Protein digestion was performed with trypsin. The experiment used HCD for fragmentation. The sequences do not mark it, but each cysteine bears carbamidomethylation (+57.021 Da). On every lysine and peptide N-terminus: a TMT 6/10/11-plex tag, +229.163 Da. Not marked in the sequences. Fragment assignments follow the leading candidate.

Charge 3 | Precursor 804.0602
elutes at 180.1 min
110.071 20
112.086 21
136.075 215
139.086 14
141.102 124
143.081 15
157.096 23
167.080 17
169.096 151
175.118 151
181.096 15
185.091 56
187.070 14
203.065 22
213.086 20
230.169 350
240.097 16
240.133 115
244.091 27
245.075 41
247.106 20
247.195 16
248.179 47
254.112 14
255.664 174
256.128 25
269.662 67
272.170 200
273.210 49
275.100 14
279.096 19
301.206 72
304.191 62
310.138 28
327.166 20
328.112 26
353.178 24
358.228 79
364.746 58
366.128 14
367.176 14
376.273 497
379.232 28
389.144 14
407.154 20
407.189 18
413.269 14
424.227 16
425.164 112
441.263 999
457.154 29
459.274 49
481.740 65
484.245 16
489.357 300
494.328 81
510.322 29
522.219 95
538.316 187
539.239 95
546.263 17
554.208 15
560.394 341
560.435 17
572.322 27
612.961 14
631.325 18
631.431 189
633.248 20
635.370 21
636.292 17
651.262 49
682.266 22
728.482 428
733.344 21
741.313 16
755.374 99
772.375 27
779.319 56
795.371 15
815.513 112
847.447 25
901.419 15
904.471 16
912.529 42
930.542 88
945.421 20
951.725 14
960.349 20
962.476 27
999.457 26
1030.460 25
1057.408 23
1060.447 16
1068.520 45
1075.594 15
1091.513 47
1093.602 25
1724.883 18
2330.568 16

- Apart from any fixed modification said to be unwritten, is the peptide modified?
  Yes, it is modified: phosphorylation on T3.

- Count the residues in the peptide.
  It has 18 residues.

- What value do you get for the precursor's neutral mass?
  It is 2409.159 Da, since (m/z − 1.00728) × 3 gives that value.

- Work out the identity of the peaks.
  376.273  y(1)
489.357  y(2)
560.394  y(3)
631.431  y(4)
728.482  y(5)
364.746  y(5)++
815.513  y(6)
930.542  y(7)
1093.602  y(8)
301.206  b(1)
358.228  b(2)
539.239  b(3)
636.292  b(4)
733.344  b(5)
945.421  b(7)
1060.447  b(8)
912.529  y(7)-H2O
1075.594  y(8)-H2O
441.263  b(3)-H3PO4
538.316  b(4)-H3PO4
635.370  b(5)-H3PO4
847.447  b(7)-H3PO4
962.476  b(8)-H3PO4
1091.513  b(9)-H3PO4
273.210  a(1)
141.102  internal-PA-CO
143.081  internal-AA
157.096  internal-SP-CO
167.080  internal-SP-H2O
169.096  internal-PA
185.091  internal-SP
203.065  internal-DS
213.086  internal-PD
240.133  internal-PAA
245.075  internal-DE
256.128  internal-SPA
279.096  internal-YD
310.138  internal-PPD
327.166  internal-SPAA
328.112  internal-PDD
366.128  internal-YDS
407.154  internal-QYD
407.189  internal-PPPD
425.164  internal-PPDD
457.154  internal-PDDE
522.219  internal-PPPDD
554.208  internal-PPDDE
651.262  internal-PPPDDE
682.266  internal-PPDDEQ
136.075  imm(Y)
230.169  tag ion

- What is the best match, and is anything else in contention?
  AGT(+79.97)PPPDDEQYDSPAALK
Chance of being right: 99%

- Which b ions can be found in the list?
  b1, b2, b3, b4, b5, b7 and b8.

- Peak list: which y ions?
  y1, y2, y3, y4, y5, y6, y7 and y8.

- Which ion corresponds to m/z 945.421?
  The signal at m/z 945.421 corresponds to b(7), namely the first 7 residues (AGTPPPD), charge 1+.

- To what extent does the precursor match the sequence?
  Taking 804.0575 as the calculated m/z, the error equals +3.4 ppm.